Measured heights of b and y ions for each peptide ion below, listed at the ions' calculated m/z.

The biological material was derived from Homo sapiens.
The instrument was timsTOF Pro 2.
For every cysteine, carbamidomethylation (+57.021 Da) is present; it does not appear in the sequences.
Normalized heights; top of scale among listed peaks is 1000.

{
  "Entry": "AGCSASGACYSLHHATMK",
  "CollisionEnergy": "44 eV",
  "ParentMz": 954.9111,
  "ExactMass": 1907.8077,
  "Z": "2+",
  "peak_list": {"1631.669": [124, "b16"],"1530.621": [809, "b15"],"1462.657": [315, "y13"],"1459.584": [124, "b14"],"1375.625": [955, "y12"],"1322.525": [124, "b13"],"1247.566": [270, "y10"],"1087.535": [157, "y9"],"1072.382": [146, "b11"],"924.472": [843, "y8"],"837.440": [135, "y7"],"822.287": [259, "b9"],"724.356": [1000, "y6"],"662.256": [270, "b8"],"591.219": [326, "b7"],"587.297": [303, "y5"],"534.198": [112, "b6"],"450.238": [247, "y4"],"379.201": [910, "y3"],"376.129": [461, "b4"]}
}

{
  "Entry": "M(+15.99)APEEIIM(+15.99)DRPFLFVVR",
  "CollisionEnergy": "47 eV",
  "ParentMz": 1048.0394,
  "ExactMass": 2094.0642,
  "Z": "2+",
  "peak_list": {"1218.549": [820, "b10"],"1033.630": [760, "y8"],"687.302": [920, "b6"],"633.408": [1000, "y5"],"574.218": [760, "b5"]}
}

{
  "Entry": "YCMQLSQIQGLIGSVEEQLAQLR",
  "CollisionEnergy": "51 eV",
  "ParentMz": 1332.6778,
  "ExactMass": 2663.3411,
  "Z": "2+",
  "peak_list": {"1678.829": [221, "b15"],"1640.897": [188, "y15"],"1579.761": [221, "b14"],"1512.838": [213, "y14"],"1492.729": [90, "b13"],"1455.817": [115, "y13"],"1435.707": [533, "b12"],"1342.733": [459, "y12"],"1322.623": [287, "b11"],"1229.648": [762, "y11"],"1209.539": [262, "b10"],"1172.627": [729, "y10"],"1152.518": [434, "b9"],"1085.595": [517, "y9"],"1024.459": [1000, "b8"],"986.527": [492, "y8"],"911.375": [500, "b7"],"857.484": [188, "y7"],"783.316": [377, "b6"],"728.441": [574, "y6"],"696.284": [877, "b5"],"600.383": [312, "y5"],"583.200": [172, "b4"],"487.299": [467, "y4"],"455.142": [246, "b3"],"416.262": [885, "y3"],"324.101": [90, "b2"],"288.203": [369, "y2"]}
}

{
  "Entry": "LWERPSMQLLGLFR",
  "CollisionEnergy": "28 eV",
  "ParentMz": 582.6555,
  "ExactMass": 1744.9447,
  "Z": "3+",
  "peak_list": {"1161.645": [81, "y10"],"1141.582": [121, "b9"],"1028.498": [202, "b8"],"900.440": [290, "b7"],"816.938": [621, "y13^2+"],"769.399": [274, "b6"],"723.898": [468, "y12^2+"],"718.461": [210, "y6"],"682.367": [395, "b5"],"659.377": [500, "y11^2+"],"605.377": [500, "y5"],"585.314": [202, "b4"],"571.295": [290, "b9^2+"],"514.753": [395, "b8^2+"],"492.293": [1000, "y4"],"385.203": [347, "b6^2+"],"303.192": [992, "y5^2+"],"300.171": [89, "b2"]}
}

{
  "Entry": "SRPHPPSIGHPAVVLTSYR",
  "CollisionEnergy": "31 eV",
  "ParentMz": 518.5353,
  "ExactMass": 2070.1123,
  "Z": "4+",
  "peak_list": {"1142.632": [172, "y10"],"1005.573": [90, "y9"],"929.495": [90, "b9"],"872.474": [271, "b8"],"738.414": [180, "y6"],"639.346": [90, "y5"],"582.307": [369, "b11^2+"],"533.781": [369, "b10^2+"],"526.262": [492, "y4"],"478.252": [1000, "b4"],"341.193": [180, "b3"]}
}

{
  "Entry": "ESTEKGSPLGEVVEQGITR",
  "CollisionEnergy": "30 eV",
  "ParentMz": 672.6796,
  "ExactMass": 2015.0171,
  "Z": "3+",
  "peak_list": {"1115.521": [424, "b11"],"1087.574": [176, "y10"],"1030.553": [96, "y9"],"929.457": [96, "b9"],"901.510": [320, "y8"],"802.442": [384, "y7"],"785.433": [160, "y15^2+"],"703.373": [448, "y6"],"632.289": [208, "b6"],"607.799": [440, "b12^2+"],"574.331": [688, "y5"],"558.264": [416, "b11^2+"],"544.291": [80, "y10^2+"],"515.780": [520, "y9^2+"],"493.743": [184, "b10^2+"],"451.259": [408, "y8^2+"],"446.272": [520, "y4"],"389.251": [336, "y3"],"276.167": [1000, "y2"]}
}

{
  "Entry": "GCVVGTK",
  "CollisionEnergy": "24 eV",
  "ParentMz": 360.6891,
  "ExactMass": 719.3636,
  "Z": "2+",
  "peak_list": {"503.319": [648, "y5"],"404.250": [815, "y4"],"305.182": [1000, "y3"],"248.160": [444, "y2"],"218.059": [352, "b2"]}
}

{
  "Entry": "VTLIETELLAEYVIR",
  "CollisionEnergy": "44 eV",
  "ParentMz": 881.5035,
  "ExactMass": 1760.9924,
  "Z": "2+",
  "peak_list": {"1448.800": [190, "y12"],"1335.715": [190, "y11"],"1206.673": [1000, "y10"],"1105.625": [190, "y9"],"976.583": [414, "y8"],"863.499": [172, "y7"],"750.414": [500, "y6"],"679.377": [621, "y5"],"550.335": [190, "y4"],"387.271": [483, "y3"],"314.207": [207, "b3"]}
}

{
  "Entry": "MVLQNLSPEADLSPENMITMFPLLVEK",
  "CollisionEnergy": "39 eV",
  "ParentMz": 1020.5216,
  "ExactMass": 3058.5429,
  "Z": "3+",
  "peak_list": {"1398.693": [367, "b13"],"1237.631": [767, "y22^2+"],"1190.685": [167, "y10"],"1181.089": [350, "y21^2+"],"1077.601": [467, "y9"],"845.513": [1000, "y7"],"786.418": [817, "b7"],"699.386": [233, "b6"],"375.224": [683, "y3"]}
}

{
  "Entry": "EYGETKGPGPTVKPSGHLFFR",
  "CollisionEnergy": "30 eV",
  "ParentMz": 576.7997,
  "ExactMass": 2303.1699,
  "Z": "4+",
  "peak_list": {"1088.600": [222, "y9"],"960.505": [263, "y8"],"863.452": [121, "y7"],"798.936": [101, "y15^2+"],"776.420": [293, "y6"],"770.425": [505, "y14^2+"],"721.899": [273, "y13^2+"],"719.399": [657, "y5"],"644.862": [1000, "y11^2+"],"594.338": [172, "y10^2+"],"582.340": [384, "y4"],"544.804": [727, "y9^2+"],"480.756": [798, "y8^2+"],"469.256": [485, "y3"],"322.187": [515, "y2"],"293.113": [232, "b2"]}
}

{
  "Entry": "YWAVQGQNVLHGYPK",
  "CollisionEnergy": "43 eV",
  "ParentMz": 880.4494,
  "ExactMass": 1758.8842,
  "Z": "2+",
  "peak_list": {"1516.733": [62, "b13"],"1410.749": [219, "y13"],"1353.670": [188, "b12"],"1339.712": [513, "y12"],"1296.648": [450, "b11"],"1240.643": [450, "y11"],"1159.589": [238, "b10"],"1112.585": [550, "y10"],"1055.563": [188, "y9"],"1046.505": [350, "b9"],"927.505": [206, "y8"],"833.394": [331, "b7"],"813.462": [137, "y7"],"714.393": [356, "y6"],"705.336": [69, "b6"],"648.314": [519, "b5"],"601.309": [500, "y5"],"520.255": [306, "b4"],"464.250": [406, "y4"],"421.187": [1000, "b3"],"407.229": [581, "y3"],"350.150": [725, "b2"],"244.166": [213, "y2"]}
}

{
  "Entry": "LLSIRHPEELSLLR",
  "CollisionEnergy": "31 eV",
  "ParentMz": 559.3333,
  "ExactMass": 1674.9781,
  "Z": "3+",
  "peak_list": {"1093.600": [461, "y9"],"1075.589": [221, "b9"],"956.541": [971, "y8"],"859.488": [1000, "y7"],"781.954": [519, "y13^2+"],"730.446": [539, "y6"],"725.412": [952, "y12^2+"],"720.452": [625, "b6"],"694.898": [356, "b12^2+"],"681.896": [115, "y11^2+"],"638.356": [558, "b11^2+"],"625.354": [414, "y10^2+"],"601.403": [942, "y5"],"583.393": [711, "b5"],"547.304": [510, "y9^2+"],"538.298": [481, "b9^2+"],"488.319": [654, "y4"],"478.774": [414, "y8^2+"],"288.203": [269, "y2"],"227.175": [721, "b2"]}
}

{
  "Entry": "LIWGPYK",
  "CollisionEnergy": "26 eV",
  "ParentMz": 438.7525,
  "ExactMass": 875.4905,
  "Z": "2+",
  "peak_list": {"763.414": [97, "y6"],"650.330": [1000, "y5"],"470.276": [223, "b4"],"464.250": [332, "y4"],"407.229": [761, "y3"],"310.176": [193, "y2"]}
}

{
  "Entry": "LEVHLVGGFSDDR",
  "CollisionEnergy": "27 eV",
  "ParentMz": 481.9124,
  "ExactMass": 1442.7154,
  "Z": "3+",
  "peak_list": {"1102.528": [66, "y10"],"965.469": [138, "y9"],"952.525": [257, "b9"],"852.385": [197, "y8"],"805.457": [79, "b8"],"753.316": [829, "y7"],"696.295": [211, "y6"],"691.414": [342, "b6"],"639.273": [105, "y5"],"592.345": [382, "b5"],"551.767": [362, "y10^2+"],"520.282": [145, "b10^2+"],"492.205": [1000, "y4"],"479.261": [526, "b4"],"405.173": [382, "y3"],"290.146": [283, "y2"],"243.134": [178, "b2"]}
}